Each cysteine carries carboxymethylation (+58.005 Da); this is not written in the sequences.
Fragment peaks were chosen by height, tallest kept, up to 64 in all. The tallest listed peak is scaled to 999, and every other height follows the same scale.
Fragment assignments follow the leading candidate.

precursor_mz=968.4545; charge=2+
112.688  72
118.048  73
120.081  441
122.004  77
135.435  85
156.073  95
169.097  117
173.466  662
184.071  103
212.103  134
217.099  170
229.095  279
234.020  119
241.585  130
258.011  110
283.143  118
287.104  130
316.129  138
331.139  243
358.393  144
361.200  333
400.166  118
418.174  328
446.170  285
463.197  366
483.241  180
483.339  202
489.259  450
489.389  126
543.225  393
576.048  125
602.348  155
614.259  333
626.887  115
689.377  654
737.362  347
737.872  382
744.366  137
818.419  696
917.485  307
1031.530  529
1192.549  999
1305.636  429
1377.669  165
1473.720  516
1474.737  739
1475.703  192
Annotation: y2 at 361.200; y3 at 489.259; y4 at 602.348; y5 at 689.377; y6 at 818.419; y7 at 917.485; y8 at 1031.530; y9 at 1192.549; y10 at 1305.636; y12 at 1473.720; y12++ at 737.362; b4 at 463.197; b7 at 744.366; b2-H2O at 217.099; b3-H2O at 331.139; b4-NH3 at 446.170; b5-NH3 at 543.225; b6-NH3 at 614.259; PA internal at 169.097; NP internal at 212.103; NN internal at 229.095; NPA internal at 283.143; SNN internal at 316.129; imm(F) at 120.081
Sequence: FSNNPALCNVESIQWR (confidence 99%)
Molecular formula: C84H126N24O27S
Precursor error: -0.0 ppm
Share of listed intensity explained: 66%
Bond coverage: 10 of 15
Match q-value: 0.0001
From protein: Epidermal growth factor receptor (EGFR, P00533)
Protein's organism: Homo sapiens
Observed mass: 1934.894 Da

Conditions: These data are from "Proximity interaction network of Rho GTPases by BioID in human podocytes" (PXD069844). The specimen is from Homo sapiens. Recorded for this sample: material: immortalized podocytes, streptavidin pulldown; treatment: BioID bait Cdc42; genotype: wild type. Enzyme: trypsin. The measurements were made on Orbitrap Fusion.